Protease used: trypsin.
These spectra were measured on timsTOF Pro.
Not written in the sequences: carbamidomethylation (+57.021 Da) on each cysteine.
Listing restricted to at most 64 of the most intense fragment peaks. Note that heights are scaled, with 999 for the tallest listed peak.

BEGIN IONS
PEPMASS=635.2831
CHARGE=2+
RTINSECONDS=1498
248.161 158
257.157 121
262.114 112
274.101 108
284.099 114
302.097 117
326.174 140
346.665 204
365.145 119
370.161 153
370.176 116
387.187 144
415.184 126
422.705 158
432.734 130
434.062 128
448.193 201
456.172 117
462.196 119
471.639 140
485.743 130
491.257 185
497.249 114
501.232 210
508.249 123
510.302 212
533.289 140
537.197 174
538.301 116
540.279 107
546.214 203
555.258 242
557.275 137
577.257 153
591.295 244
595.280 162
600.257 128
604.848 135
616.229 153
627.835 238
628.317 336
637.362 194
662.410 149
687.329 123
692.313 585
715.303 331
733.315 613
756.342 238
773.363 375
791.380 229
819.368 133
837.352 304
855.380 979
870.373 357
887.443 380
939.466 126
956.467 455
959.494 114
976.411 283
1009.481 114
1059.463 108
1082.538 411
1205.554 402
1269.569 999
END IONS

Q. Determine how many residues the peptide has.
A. 10 residues long.

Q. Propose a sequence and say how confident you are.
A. GDEIYHFNM(+15.99)K (0.99)

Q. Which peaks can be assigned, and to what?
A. 274.101: a_3+; 302.097: b_3+; 346.665: y_5++; 387.187: a_4+; 415.184: b_4+; 448.193: int YHF; 491.257: y_4-CH4SO+; 546.214: int HFNM(+15.99); 555.258: y_4+; 628.317: y_5-CH4SO+; 692.313: y_5+; 715.303: b_6+; 791.380: y_6-CH4SO+; 855.380: y_6+; 976.411: b_8+

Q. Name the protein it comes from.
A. Hemopexin (A0A8C1QX75, Cyprinus carpio), residues 171 to 180 (other genes whose proteins hold it: 6).

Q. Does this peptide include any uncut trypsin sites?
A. Missed cleavages: none.

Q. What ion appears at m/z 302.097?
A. m/z 302.097 is identified as b_3+, representing the first 3 residues (GDE), charge 1+.

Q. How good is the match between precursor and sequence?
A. The m/z calculates to 635.2821, so the error is +1.6 ppm.